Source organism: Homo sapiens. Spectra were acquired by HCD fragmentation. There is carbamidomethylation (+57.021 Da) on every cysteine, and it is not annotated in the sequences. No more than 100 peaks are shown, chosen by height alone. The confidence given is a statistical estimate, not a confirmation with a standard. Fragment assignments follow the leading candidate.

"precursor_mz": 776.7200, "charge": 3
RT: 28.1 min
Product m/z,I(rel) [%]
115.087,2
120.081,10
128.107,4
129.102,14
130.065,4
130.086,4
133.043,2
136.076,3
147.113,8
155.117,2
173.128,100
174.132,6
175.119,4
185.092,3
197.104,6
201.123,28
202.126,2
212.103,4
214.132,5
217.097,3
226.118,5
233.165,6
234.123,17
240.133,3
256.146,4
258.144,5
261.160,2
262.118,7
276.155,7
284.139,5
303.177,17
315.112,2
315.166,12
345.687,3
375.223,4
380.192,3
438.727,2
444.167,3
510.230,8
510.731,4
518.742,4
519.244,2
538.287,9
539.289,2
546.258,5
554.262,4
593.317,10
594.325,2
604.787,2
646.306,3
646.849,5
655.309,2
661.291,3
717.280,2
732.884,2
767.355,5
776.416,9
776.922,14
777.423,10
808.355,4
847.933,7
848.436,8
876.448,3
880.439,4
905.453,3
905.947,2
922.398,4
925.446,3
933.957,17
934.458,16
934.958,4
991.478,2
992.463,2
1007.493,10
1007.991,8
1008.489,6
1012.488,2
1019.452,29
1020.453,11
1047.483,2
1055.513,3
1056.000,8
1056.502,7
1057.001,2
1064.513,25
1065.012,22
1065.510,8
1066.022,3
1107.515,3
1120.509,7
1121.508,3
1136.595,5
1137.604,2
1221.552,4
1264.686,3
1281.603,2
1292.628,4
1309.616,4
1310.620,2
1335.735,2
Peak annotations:
a2 173.128
b2 201.123
y18^2 1064.513
y18^2+i 1065.012
y16^2 933.957
int. NF-28 234.123
y16^2+i 934.458
y1-18 129.102
b3 315.166
y17^2 1007.493
imm(F) 120.081
y4 538.287
y1 147.113
y17^2+i 1007.991
y18^2+2i 1065.510
y18-17^2 1056.000
y14^2+i 848.436
y2 276.155
int. NF 262.118
y18-17^2+i 1056.502
y14^2 847.933
y17^2+2i 1008.489
a2+i 174.132
y6 767.355
y9 1136.595
y2-18 258.144
y3 375.223
y1-17 130.086
y16^2+2i 934.958
y7 880.439
imm(Y) 136.076
y15^2 905.453
y16-17^2 925.446
y18-18^2 1055.513
y10 1264.686
y11 1335.735
y8-17 991.478
y18-17^2+2i 1057.001
y15^2+i 905.947
y9+i 1137.604
b2+i 202.126
y12^2 732.884
y4+i 539.289
Sequence: TVNFGDTEEAKKQINDYVEK (secure, 99%)
PTMs: none
Chemical formula: C101H158N26O37
Monoisotopic mass: 2327.1281 Da
Matched intensity: 61%
Bond coverage: 15 of 19